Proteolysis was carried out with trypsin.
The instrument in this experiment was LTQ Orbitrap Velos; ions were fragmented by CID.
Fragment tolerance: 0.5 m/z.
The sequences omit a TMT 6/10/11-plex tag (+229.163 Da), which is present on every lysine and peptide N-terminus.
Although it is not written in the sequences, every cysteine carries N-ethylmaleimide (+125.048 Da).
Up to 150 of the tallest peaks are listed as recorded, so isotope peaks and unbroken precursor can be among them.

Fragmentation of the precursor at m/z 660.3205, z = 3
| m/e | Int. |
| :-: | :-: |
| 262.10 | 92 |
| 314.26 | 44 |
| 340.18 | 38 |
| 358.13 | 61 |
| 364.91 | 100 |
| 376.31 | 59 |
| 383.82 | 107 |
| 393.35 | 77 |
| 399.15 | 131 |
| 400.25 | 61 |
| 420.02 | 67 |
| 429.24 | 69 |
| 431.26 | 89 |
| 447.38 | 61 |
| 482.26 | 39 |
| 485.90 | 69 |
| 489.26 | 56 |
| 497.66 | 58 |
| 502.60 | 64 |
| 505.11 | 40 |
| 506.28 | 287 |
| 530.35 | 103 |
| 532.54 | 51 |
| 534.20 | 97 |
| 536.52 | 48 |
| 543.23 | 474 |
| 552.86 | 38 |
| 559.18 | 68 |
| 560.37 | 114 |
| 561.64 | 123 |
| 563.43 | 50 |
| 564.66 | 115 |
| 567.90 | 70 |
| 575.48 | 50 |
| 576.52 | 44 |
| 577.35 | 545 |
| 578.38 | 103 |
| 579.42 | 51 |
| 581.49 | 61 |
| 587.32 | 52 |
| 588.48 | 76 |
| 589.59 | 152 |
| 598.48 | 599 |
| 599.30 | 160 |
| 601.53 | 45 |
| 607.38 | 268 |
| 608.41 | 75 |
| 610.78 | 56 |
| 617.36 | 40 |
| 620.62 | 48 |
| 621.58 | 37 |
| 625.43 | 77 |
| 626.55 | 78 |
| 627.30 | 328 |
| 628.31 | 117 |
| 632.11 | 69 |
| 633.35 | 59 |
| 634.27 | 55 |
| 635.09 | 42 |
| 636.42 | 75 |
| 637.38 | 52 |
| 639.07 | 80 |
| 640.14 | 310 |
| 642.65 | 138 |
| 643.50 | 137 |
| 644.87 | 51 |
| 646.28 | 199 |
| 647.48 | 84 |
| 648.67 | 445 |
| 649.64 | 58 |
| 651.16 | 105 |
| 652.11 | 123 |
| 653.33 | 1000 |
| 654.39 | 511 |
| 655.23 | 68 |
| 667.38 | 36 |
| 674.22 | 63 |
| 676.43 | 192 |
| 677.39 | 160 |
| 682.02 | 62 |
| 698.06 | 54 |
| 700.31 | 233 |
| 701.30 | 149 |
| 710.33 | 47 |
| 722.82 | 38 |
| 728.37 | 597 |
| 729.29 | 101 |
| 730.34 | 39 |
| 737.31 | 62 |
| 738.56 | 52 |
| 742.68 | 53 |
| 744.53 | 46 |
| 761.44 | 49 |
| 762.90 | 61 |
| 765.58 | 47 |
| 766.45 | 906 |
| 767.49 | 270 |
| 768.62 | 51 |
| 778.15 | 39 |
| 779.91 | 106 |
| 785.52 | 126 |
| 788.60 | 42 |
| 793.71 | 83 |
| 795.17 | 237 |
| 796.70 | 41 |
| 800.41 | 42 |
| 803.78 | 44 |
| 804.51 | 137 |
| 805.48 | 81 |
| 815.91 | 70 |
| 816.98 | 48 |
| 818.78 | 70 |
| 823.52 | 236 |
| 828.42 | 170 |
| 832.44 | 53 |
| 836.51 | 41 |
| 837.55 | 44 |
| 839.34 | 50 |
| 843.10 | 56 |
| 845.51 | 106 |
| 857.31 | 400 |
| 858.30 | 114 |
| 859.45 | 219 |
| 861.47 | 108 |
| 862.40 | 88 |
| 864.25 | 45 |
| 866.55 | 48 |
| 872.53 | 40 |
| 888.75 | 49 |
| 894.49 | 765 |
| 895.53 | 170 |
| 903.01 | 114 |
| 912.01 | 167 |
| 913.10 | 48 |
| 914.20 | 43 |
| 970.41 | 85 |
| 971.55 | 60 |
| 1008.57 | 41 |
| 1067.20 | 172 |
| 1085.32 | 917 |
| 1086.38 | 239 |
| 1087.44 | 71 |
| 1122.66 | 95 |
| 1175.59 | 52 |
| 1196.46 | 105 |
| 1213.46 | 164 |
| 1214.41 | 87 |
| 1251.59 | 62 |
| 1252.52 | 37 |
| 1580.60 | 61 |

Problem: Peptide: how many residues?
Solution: 12 residues long.

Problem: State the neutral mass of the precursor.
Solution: Multiplying (m/z − 1.00728) by 3 gives a neutral mass of 1977.940 Da.

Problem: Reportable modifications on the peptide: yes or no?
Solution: None to report.

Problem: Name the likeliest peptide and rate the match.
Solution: LYFLQCETCHSR (99%)

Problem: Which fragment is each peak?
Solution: y(2) (262.10) | y(5)(2+) (364.91) | b(4)(2+) (383.82) | y(3) (399.15) | y(6)(2+) (429.24) | b(2) (506.28) | y(7)-18(2+) (534.20) | y(7)(2+) (543.23) | b(6)(2+) (561.64) | y(8)(2+) (607.38) | a(3) (625.43) | y(4) (627.30) | y(4) M+1 (628.31) | b(3) (653.33) | b(3) M+1 (654.39) | y(5) (728.37) | y(5) M+1 (729.29) | y(10)(2+) (737.31) | b(4) (766.45) | b(4) M+1 (767.49) | y(11)(2+) (818.78) | y(6) (857.31) | y(6) M+1 (858.30) | b(10)(2+) (859.45) | b(5) (894.49) | b(5) M+1 (895.53) | b(11)(2+) (903.01) | y(7) (1085.32) | y(7) M+1 (1086.38) | b(6) (1122.66) | y(8)-17 (1196.46) | y(8) (1213.46) | y(8) M+1 (1214.41) | b(7) (1251.59) | b(7) M+1 (1252.52)

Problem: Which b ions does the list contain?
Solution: b2, b3, b4, b5, b6, b7, b10 and b11.

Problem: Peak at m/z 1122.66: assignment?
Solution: mz=1122.66; ion=b(6); description=the first 6 residues (LYFLQC), charge 1+